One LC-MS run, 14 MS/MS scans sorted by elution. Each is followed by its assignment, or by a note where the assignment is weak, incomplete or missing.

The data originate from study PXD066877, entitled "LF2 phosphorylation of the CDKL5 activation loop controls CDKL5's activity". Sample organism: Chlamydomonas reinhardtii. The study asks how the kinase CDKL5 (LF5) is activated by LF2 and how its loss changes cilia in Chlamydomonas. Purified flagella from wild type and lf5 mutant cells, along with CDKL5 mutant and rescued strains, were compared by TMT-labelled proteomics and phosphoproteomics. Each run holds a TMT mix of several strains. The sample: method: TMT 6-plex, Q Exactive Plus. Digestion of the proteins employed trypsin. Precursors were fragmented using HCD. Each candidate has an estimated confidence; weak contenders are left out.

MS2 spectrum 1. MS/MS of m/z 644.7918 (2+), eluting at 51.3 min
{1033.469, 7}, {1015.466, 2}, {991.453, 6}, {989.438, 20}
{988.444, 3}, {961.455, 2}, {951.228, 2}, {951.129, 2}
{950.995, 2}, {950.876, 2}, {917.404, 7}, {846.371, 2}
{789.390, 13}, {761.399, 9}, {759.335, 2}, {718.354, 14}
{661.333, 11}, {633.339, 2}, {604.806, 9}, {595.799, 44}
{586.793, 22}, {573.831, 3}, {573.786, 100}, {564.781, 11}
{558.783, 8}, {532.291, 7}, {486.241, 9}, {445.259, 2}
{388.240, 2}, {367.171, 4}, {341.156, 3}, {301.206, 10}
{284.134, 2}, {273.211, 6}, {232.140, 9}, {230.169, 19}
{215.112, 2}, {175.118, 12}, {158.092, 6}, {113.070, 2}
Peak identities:
175.118,y1 +R
232.140,y2 +G
301.206,b1 +[TMT6plex]-A
388.240,b2 +S
445.259,b3 +G
532.291,b4 +S
661.333,b5 +E
718.354,b6 +G
789.390,b7 +A
158.092,y1-NH3
215.112,y2-NH3
273.211,a1
633.339,a5
761.399,a7
595.799,parent-H3PO4(2+)
230.169,tag ion
Peptide candidates: {"[TMT6plex]-ASGSEGATS[Phospho]GR": "very likely, 85%", "[TMT6plex]-ASGSEGAT[Phospho]SGR": "long shot, 15%"}
Positional isomers that this scan does not fully resolve.
Molecular formula: C44[13C]4H83N15[15N]O23P; Monoisotopic mass: 1287.5659 Da; Explained intensity: 42%; Organism: Chlamydomonas reinhardtii

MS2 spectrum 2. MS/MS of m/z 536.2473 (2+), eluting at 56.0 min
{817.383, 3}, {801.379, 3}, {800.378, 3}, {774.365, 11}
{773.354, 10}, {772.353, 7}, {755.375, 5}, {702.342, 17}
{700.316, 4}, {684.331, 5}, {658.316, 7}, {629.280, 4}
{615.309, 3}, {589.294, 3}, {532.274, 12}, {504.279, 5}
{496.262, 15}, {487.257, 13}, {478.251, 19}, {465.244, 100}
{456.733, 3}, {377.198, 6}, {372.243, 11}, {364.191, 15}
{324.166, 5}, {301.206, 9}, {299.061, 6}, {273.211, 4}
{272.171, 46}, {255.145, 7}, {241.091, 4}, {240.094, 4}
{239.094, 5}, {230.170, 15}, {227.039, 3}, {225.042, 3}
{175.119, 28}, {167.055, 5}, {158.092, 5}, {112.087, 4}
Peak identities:
175.119,y1 +R
272.171,y2 +P
301.206,b1 +[TMT6plex]-A
372.243,b2 +A
532.274,b3 +C[Carbamidomethyl]
158.092,y1-NH3
255.145,y2-NH3
615.309,b4-H2O
702.342,b5-H3PO4
273.211,a1
504.279,a3
487.257,parent-H3PO4(2+)
112.087,Imm-R-NH3
230.170,tag ion
Peptide candidates: {"[TMT6plex]-AAC[Carbamidomethyl]TS[Phospho]PR": "very likely, 95%"}
Molecular formula: C37[13C]4H72N12[15N]O16PS; Monoisotopic mass: 1070.4783 Da; Explained intensity: 41%; Organism: Chlamydomonas reinhardtii

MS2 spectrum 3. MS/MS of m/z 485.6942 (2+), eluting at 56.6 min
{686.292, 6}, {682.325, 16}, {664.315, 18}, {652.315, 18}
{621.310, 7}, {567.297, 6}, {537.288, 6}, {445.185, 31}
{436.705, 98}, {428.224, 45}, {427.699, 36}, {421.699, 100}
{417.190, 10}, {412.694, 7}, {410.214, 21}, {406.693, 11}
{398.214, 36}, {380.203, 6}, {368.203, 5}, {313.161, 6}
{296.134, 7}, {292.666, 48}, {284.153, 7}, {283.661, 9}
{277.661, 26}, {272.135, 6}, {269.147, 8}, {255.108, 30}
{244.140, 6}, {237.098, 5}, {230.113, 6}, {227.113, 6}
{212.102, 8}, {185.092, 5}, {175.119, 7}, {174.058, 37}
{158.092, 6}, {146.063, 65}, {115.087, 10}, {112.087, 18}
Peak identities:
175.119,y1 +R
174.058,b1 +[Acetyl]-M
445.185,b3 +DR
158.092,y1-NH3
244.140,y2-H3PO4
428.224,y4-H3PO4
292.666,y5-H3PO4(2+)
146.063,a1
417.190,a3
436.705,parent-H3PO4(2+)
185.092,internal PS
272.135,internal DR
112.087,Imm-R-NH3
Peptide candidates: {"[Acetyl]-MDRPSS[Phospho]R": "toss-up, 55%", "[Acetyl]-MDRPS[Phospho]SR": "toss-up, 45%"}
Positional isomers that this scan does not fully resolve.
Organism: Chlamydomonas reinhardtii

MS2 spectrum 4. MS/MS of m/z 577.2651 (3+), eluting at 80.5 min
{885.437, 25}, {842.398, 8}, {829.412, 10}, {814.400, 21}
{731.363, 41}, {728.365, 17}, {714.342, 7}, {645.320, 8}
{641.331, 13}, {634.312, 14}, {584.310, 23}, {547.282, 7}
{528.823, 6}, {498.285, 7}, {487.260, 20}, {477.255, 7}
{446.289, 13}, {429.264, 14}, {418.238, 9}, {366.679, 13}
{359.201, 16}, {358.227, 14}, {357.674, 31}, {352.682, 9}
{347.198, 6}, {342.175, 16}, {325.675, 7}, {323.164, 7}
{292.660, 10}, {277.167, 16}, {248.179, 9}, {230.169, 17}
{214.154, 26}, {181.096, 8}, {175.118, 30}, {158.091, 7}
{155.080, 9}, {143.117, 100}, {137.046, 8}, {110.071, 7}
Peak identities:
175.118,y1 +R
359.201,y3 +PS
487.260,y5 +GA
584.310,y6 +P
292.660,y6(2+)
641.331,y7 +G
728.365,y8 +S
829.412,y9 +T
358.227,b1 +[TMT6plex]-Q
429.264,b2 +A
158.091,y1-NH3
342.175,y3-NH3
498.285,b3-H3PO4
645.320,b4-H3PO4
230.169,tag ion
Peptide candidates: {"[TMT6plex]-QAS[Phospho]M[Oxidation]SATSGPGAPSR": "very likely, 90%", "[TMT6plex]-QASM[Oxidation]S[Phospho]ATSGPGAPSR": "long shot, 5%"}
Positional isomers that this scan does not fully resolve.
Molecular formula: C63[13C]4H114N20[15N]O28PS; Monoisotopic mass: 1728.7705 Da; Explained intensity: 35%; Organism: Chlamydomonas reinhardtii

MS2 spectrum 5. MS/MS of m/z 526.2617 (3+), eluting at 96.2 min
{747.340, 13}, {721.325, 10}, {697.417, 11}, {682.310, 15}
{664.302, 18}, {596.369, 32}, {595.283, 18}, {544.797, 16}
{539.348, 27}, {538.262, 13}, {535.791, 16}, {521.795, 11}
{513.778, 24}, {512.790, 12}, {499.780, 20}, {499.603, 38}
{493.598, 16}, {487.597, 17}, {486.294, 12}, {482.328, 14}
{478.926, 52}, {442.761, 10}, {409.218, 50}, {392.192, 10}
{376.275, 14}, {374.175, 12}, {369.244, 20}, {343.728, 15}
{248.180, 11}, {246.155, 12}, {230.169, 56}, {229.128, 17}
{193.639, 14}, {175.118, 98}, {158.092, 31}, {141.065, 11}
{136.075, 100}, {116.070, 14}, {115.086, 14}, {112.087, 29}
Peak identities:
175.118,y1 +R
246.155,y2 +A
409.218,y3 +Y
538.262,y4 +E
595.283,y5 +G
682.310,y6 +S
193.639,b1(2+) +[TMT6plex]-R
158.092,y1-NH3
229.128,y2-NH3
392.192,y3-NH3
664.302,y6-H2O
482.328,b2-NH3
539.348,b3-NH3
596.369,b4-NH3
697.417,b5-NH3
442.761,b7-H3PO4(2+)
535.791,b9-H3PO4(2+)
493.598,parent-H3PO4(3+)
112.087,Imm-R-NH3
136.075,Imm-Y
230.169,tag ion
Peptide candidates: {"[TMT6plex]-RLGGTT[Phospho]SGEYAR": "toss-up, 50%", "[TMT6plex]-RLGGTTS[Phospho]GEYAR": "toss-up, 50%"}
Positional isomers that this scan does not fully resolve.
Organism: Chlamydomonas reinhardtii

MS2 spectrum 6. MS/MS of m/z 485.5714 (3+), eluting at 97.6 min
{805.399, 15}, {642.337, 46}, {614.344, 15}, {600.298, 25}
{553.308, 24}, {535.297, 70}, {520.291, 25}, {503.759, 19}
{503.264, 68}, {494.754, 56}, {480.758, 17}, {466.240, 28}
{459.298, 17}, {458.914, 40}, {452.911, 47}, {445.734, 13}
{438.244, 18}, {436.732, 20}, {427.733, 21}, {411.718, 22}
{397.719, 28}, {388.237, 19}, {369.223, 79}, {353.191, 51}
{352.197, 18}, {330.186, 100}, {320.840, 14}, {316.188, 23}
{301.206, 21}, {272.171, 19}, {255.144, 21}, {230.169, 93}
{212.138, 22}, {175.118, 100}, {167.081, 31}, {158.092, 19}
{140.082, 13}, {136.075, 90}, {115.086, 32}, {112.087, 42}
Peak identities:
175.118,y1 +R
272.171,y2 +P
369.223,y3 +P
301.206,b1 +[TMT6plex]-A
388.237,b2 +S
503.264,b3 +D
330.186,b4(2+) +R
411.718,b5(2+) +Y
158.092,y1-NH3
255.144,y2-NH3
352.197,y3-NH3
438.244,y4-H3PO4
535.297,y5-H3PO4
427.733,y7-H3PO4(2+)
642.337,b4-NH3
805.399,b5-NH3
494.754,b7-H3PO4(2+)
452.911,parent-H3PO4(3+)
112.087,Imm-R-NH3
136.075,Imm-Y
230.169,tag ion
Peptide candidates: {"[TMT6plex]-ASDRYPS[Phospho]PPR": "near certain, 99%"}
Molecular formula: C57[13C]4H97N17[15N]O21P; Monoisotopic mass: 1453.6918 Da; Explained intensity: 68%; Organism: Chlamydomonas reinhardtii

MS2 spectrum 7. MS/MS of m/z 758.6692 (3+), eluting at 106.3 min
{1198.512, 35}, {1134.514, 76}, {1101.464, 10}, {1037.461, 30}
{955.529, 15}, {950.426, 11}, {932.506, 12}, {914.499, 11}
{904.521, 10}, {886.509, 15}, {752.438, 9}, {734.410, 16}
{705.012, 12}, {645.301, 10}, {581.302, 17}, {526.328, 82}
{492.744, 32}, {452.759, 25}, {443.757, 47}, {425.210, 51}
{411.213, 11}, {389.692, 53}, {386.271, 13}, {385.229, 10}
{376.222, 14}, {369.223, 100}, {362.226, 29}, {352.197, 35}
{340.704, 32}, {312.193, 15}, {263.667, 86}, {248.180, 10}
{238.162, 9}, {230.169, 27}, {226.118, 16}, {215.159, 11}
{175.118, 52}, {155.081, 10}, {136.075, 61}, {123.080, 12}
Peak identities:
175.118,y1 +R
369.223,y3 +PP
645.301,y5 +M[Oxidation]E
386.271,b1 +[TMT6plex]-R
389.692,b5(2+)
425.210,b6(2+) +A
352.197,y3-NH3
581.302,y5-CH4SO
1101.464,y11-CH4SO
1198.512,y12-CH4SO
526.328,b3-H3PO4
263.667,b3-H3PO4(2+)
312.193,b4-H3PO4(2+)
340.704,b5-H3PO4(2+)
376.222,b6-H3PO4(2+)
914.499,b7-H3PO4
155.081,internal PG
226.118,internal PGA
136.075,Imm-Y
230.169,tag ion
Peptide candidates: {"[TMT6plex]-RAS[Phospho]PGAYPSGGGM[Oxidation]DM[Oxidation]EPPR": "near certain, 99%"}
Molecular formula: C88[13C]4H146N26[15N]O34PS2; Monoisotopic mass: 2272.9809 Da; Explained intensity: 65%; Organism: Chlamydomonas reinhardtii

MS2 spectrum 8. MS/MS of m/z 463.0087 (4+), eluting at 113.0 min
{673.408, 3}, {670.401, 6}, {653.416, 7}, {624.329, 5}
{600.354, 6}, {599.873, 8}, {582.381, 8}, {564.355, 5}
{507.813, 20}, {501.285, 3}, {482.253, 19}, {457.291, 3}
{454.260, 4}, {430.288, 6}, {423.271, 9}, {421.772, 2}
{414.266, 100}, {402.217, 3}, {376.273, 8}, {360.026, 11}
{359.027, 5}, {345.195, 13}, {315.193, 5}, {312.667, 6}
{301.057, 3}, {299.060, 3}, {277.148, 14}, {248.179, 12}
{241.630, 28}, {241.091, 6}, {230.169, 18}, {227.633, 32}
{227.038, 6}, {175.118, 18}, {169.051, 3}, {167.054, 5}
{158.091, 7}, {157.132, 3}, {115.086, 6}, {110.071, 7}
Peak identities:
175.118,y1 +R
345.195,b1 +[TMT6plex]-D
482.253,b2 +H
241.630,b2(2+)
277.148,b3(2+) +A
624.329,b4 +A
312.667,b4(2+)
158.091,y1-NH3
421.772,y5-H3PO4(2+)
457.291,y6-H3PO4(2+)
507.813,y7-H3PO4(2+)
564.355,y8-H3PO4(2+)
599.873,y9-H3PO4(2+)
454.260,a2
110.071,Imm-H
230.169,tag ion
Peptide candidates: {"[TMT6plex]-DHAALTAS[Phospho]IQK[TMT6plex]R": "very likely, 95%"}
Molecular formula: C71[13C]8H136N21[15N]2O25P; Monoisotopic mass: 1848.0024 Da; Explained intensity: 41%; Organism: Chlamydomonas reinhardtii

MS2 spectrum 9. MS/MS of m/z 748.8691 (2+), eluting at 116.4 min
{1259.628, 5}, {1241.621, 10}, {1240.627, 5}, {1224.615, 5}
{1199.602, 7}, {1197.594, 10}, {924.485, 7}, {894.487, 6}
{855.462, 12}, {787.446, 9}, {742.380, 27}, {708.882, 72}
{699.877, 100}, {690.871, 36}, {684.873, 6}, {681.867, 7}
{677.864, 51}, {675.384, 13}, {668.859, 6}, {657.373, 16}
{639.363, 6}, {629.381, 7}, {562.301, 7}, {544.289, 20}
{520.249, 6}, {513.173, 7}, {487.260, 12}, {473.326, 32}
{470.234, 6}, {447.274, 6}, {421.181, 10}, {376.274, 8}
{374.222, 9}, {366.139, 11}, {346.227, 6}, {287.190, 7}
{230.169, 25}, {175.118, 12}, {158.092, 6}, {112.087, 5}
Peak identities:
175.118,y1 +R
487.260,y5
742.380,y8 +PAS
855.462,y9 +L
287.190,b1 +[TMT6plex]-G
374.222,b2 +S
158.092,y1-NH3
470.234,y5-NH3
924.485,y10-H3PO4
544.289,b4-H3PO4
657.373,b5-H3PO4
346.227,a2
447.274,a3
699.877,parent-H3PO4(2+)
112.087,Imm-R-NH3
230.169,tag ion
Peptide candidates: {"[TMT6plex]-GSTS[Phospho]LPASPSAGR": "toss-up, 55%", "[TMT6plex]-GSTSLPAS[Phospho]PSAGR": "long shot, 35%", "[TMT6plex]-GST[Phospho]SLPASPSAGR": "long shot, 5%"}
Positional isomers that this scan does not fully resolve.
Organism: Chlamydomonas reinhardtii

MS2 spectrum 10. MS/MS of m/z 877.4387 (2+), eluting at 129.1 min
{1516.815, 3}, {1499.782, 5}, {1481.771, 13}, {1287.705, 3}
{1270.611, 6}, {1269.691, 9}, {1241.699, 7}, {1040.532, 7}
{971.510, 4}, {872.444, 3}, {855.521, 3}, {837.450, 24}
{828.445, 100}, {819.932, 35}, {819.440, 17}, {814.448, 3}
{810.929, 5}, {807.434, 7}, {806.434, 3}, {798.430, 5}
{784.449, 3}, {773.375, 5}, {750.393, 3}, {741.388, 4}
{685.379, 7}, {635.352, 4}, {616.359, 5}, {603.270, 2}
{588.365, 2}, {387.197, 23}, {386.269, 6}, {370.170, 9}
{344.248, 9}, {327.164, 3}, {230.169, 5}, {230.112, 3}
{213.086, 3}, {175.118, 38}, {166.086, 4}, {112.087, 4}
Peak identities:
175.118,y1 +R
387.197,y3 +PD
603.270,y5 +SE
773.375,y7 +GL
872.444,y8 +V
971.510,y9 +V
386.269,b1 +[TMT6plex]-R
616.359,b3 +TE
370.170,y3-NH3
1040.532,y10-H3PO4
1270.611,y12-H3PO4
685.379,b4-H3PO4
784.449,b5-H3PO4
1269.691,b10-H3PO4
635.352,b10-H3PO4(2+)
1481.771,b12-H3PO4
741.388,b12-H3PO4(2+)
588.365,a3
828.445,parent-H3PO4(2+)
213.086,internal PD
112.087,Imm-R-NH3
230.169,tag ion
Peptide candidates: {"[TMT6plex]-RTES[Phospho]VVGLSEPDR": "near certain, 99%"}
Molecular formula: C67[13C]4H122N20[15N]O28P; Monoisotopic mass: 1752.8610 Da; Explained intensity: 65%; Organism: Chlamydomonas reinhardtii

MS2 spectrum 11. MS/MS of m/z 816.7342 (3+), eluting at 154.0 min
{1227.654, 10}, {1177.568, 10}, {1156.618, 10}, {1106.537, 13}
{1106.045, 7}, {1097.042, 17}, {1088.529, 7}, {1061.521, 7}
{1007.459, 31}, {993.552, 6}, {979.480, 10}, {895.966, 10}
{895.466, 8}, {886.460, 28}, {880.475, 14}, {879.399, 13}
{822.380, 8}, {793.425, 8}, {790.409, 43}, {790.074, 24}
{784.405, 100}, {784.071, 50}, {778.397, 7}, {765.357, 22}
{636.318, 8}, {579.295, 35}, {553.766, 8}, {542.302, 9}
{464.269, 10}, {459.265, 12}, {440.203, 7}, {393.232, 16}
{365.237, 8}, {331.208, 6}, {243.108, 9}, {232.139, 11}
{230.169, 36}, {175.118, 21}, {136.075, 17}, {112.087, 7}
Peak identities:
175.118,y1 +R
232.139,y2 +G
331.208,y3 +V
459.265,y4 +Q
393.232,b1 +[TMT6plex]-Y
464.269,b2 +A
579.295,b3 +D
636.318,b4 +G
765.357,b5 +E
822.380,b6 +G
879.399,b7 +G
1007.459,b8 +Q
1177.568,b10 +VA
542.302,y5-H3PO4
793.425,y15-H3PO4(2+)
886.460,y17-H3PO4(2+)
365.237,a1
784.071,parent-H3PO4(3+)
243.108,internal GGQ
112.087,Imm-R-NH3
136.075,Imm-Y
230.169,tag ion
784.405,parent-H3PO4(3+) iso1
Peptide candidates: {"[TMT6plex]-YADGEGGQVAYIAQRT[Phospho]QVGR": "near certain, 99%"}
Molecular formula: C99[13C]4H164N30[15N]O36P; Monoisotopic mass: 2447.1797 Da; Explained intensity: 69%; Organism: Chlamydomonas reinhardtii

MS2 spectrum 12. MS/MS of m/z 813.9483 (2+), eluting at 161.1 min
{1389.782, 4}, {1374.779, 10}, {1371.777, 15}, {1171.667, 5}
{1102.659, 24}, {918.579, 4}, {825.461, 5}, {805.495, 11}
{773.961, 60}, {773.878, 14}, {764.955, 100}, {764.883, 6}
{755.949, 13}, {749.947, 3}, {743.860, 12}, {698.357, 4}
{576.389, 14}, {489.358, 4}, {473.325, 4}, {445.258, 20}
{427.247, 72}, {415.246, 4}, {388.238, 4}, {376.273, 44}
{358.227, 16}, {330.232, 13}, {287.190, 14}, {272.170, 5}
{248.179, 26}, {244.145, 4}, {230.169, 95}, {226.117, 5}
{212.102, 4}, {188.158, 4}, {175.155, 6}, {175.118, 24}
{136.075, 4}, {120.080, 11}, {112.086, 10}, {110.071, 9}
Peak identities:
376.273,y1 +K[TMT6plex]
489.358,y2 +I
576.389,y3 +S
805.495,y5 +TQ
918.579,y6 +L
1102.659,y8 +PS
287.190,b1 +[TMT6plex]-G
358.227,b2 +A
427.247,b3-H3PO4
825.461,b7-H3PO4
330.232,a2
764.955,parent-H3PO4(2+)
230.169,tag ion
Peptide candidates: {"[TMT6plex]-GAS[Phospho]PSLTQSIK[TMT6plex]": "very likely, 95%"}
Molecular formula: C62[13C]8H122N15[15N]2O24P; Monoisotopic mass: 1625.8795 Da; Explained intensity: 59%; Organism: Chlamydomonas reinhardtii

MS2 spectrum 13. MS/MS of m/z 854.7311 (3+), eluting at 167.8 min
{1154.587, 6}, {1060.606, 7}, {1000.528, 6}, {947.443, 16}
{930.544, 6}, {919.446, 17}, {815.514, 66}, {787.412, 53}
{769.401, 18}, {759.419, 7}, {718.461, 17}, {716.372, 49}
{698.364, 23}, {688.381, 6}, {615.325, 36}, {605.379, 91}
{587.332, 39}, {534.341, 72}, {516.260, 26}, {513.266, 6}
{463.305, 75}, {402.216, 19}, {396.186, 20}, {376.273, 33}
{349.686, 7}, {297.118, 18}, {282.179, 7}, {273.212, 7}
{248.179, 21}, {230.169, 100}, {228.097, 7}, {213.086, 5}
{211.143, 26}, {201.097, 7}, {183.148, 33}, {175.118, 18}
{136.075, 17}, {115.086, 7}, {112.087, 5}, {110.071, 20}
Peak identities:
376.273,y1 +K[TMT6plex]
463.305,y2 +S
534.341,y3 +A
605.379,y4 +A
718.461,y5 +L
815.514,y6 +P
930.544,y7 +D
402.216,b2 +[TMT6plex]-GD
516.260,b3 +N
615.325,b4 +V
716.372,b5 +T
787.412,b6 +A
947.443,b7 +C[Carbamidomethyl]
698.364,b5-H2O
769.401,b6-H2O
587.332,a4
688.381,a5
759.419,a6
919.446,a7
183.148,internal PL-CO
211.143,internal PL
213.086,internal DP
282.179,internal PLA
230.169,tag ion
Peptide candidates: {"[TMT6plex]-GDNVTAC[Carbamidomethyl]S[Phospho]GSGTSEDPLAASK[TMT6plex]": "long shot, 35%", "[TMT6plex]-GDNVTAC[Carbamidomethyl]SGS[Phospho]GTSEDPLAASK[TMT6plex]": "long shot, 30%", "[TMT6plex]-GDNVTAC[Carbamidomethyl]SGSGTS[Phospho]EDPLAASK[TMT6plex]": "long shot, 20%", "[TMT6plex]-GDNVTAC[Carbamidomethyl]SGSGT[Phospho]SEDPLAASK[TMT6plex]": "long shot, 15%"}
Positional isomers that this scan does not fully resolve.
Organism: Chlamydomonas reinhardtii

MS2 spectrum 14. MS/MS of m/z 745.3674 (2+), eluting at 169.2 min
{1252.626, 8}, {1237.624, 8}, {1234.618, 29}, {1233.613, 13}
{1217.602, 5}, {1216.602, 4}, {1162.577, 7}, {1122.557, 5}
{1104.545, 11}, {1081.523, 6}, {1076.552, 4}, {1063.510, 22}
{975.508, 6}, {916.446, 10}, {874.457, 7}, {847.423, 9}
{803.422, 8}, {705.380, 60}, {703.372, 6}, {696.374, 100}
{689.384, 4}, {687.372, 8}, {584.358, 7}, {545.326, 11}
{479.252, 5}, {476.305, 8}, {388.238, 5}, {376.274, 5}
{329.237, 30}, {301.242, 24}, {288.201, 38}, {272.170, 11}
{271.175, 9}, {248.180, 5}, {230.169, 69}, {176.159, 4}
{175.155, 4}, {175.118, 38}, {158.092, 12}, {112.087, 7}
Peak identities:
175.118,y1 +R
288.201,y2 +L
703.372,y7
847.423,y9 +GS
329.237,b1 +[TMT6plex]-V
476.305,b2 +F
158.092,y1-NH3
271.175,y2-NH3
916.446,y10-H3PO4
1063.510,y11-H3PO4
545.326,b3-H3PO4
689.384,b5-H3PO4
803.422,b7-H3PO4
874.457,b8-H3PO4
975.508,b9-H3PO4
1104.545,b10-H3PO4
301.242,a1
696.374,parent-H3PO4(2+)
112.087,Imm-R-NH3
230.169,tag ion
Peptide candidates: {"[TMT6plex]-VFS[Phospho]GSGGATELR": "near certain, 98%"}
Molecular formula: C58[13C]4H102N16[15N]O23P; Monoisotopic mass: 1488.7177 Da; Explained intensity: 68%